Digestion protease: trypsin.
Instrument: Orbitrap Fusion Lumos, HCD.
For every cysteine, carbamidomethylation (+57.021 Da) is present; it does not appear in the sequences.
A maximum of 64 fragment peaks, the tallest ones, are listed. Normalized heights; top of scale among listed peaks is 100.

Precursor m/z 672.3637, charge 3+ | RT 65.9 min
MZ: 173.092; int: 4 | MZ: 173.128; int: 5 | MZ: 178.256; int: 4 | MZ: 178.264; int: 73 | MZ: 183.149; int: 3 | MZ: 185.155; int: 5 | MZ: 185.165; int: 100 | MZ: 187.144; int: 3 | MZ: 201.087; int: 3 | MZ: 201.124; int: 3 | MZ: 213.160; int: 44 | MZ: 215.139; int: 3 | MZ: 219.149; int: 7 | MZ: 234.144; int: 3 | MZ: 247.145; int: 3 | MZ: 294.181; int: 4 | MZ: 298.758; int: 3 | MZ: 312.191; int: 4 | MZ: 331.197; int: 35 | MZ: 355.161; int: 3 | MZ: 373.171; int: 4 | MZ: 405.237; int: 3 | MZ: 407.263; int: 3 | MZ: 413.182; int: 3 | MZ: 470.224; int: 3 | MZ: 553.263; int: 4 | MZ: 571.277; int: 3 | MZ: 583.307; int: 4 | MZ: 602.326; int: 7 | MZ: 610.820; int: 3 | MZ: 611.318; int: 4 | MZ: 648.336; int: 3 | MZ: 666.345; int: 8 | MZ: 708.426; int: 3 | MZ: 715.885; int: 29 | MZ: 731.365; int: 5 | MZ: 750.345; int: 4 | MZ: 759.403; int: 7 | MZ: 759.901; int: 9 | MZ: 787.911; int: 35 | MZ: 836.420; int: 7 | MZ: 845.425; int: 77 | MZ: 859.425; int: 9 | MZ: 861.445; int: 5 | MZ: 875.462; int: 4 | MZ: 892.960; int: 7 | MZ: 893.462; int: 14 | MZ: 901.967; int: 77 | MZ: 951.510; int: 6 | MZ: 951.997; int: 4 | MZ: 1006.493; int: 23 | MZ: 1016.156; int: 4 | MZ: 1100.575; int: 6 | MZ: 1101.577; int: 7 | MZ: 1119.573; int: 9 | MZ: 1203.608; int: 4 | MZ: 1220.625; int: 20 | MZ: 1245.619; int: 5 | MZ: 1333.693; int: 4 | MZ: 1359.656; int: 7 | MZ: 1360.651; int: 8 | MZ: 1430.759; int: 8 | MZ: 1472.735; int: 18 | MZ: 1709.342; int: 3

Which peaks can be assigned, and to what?
185.165	a2
187.144	internal-IT-CO
213.160	b2
215.139	internal-IT
234.144	y2
294.181	internal-PIT-H2O
312.191	internal-PIT
331.197	y3
373.171	internal-IN[Deamidated]GS
602.326	y5
610.820	y10 2+
611.318	y10 2+ 13C
715.885	y12 2+
731.365	y6
759.403	y13 2+
759.901	y13 2+ 13C
787.911	y14 2+
836.420	y15-H2O 2+
845.425	y15 2+
859.425	y7
892.960	y16-H2O 2+
893.462	y16-NH3 2+
901.967	y16 2+
1006.493	y8
1101.577	y9-H2O
1119.573	y9
1203.608	y10-NH3
1220.625	y10
1430.759	y12

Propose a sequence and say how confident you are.
LVIN[Deamidated]GSPITIFQERDPSK (secure)

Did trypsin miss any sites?
1, located after R14.